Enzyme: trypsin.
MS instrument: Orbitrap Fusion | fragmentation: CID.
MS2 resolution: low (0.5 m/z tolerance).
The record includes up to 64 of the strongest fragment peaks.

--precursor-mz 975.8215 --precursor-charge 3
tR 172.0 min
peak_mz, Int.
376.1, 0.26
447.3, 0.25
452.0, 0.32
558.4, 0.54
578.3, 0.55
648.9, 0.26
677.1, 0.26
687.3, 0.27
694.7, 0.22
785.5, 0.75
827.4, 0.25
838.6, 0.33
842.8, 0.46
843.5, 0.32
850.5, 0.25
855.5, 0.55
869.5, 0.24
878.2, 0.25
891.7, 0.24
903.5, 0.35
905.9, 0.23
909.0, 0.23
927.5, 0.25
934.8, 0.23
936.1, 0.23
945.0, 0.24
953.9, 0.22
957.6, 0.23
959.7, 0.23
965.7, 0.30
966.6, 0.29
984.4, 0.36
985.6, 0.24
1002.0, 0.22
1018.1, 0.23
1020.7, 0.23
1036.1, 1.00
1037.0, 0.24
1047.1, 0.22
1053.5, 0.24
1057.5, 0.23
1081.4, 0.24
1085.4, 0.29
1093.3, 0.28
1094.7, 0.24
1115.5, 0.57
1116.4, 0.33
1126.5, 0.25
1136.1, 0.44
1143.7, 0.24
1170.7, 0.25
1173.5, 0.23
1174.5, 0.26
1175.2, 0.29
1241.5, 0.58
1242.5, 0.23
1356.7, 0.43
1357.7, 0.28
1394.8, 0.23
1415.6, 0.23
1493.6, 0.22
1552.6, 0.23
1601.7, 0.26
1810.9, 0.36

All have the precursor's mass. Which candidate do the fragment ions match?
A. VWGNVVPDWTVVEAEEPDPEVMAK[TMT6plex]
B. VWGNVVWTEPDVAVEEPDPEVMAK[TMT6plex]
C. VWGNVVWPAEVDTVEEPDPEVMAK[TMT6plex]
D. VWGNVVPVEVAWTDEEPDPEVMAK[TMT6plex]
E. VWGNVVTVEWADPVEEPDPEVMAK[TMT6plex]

VWGNVVTVEWADPVEEPDPEVMAK[TMT6plex], listed as E.

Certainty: 99%
Explained peaks: 1036.1 -> y16^2, 785.5 -> y12^2, 1241.5 -> b11, 1115.5 -> y8, 855.5 -> b8, 578.3 -> y3, 558.4 -> y8^2, 842.8 -> y13^2, 1136.1 -> y18^2, 1356.7 -> b12, 984.4 -> b9, 1810.9 -> b16, 903.5 -> y6, 1116.4 -> y8 iso1, 1085.4 -> y17^2, 1357.7 -> b12 iso1, 687.3 -> y10^2, 376.1 -> y1, 1174.5 -> b21^2, 878.2 -> y14^2, 447.3 -> y2, 985.6 -> b9 iso1, 869.5 -> y14-H2O^2, 1242.5 -> b11 iso1, 905.9 -> b16^2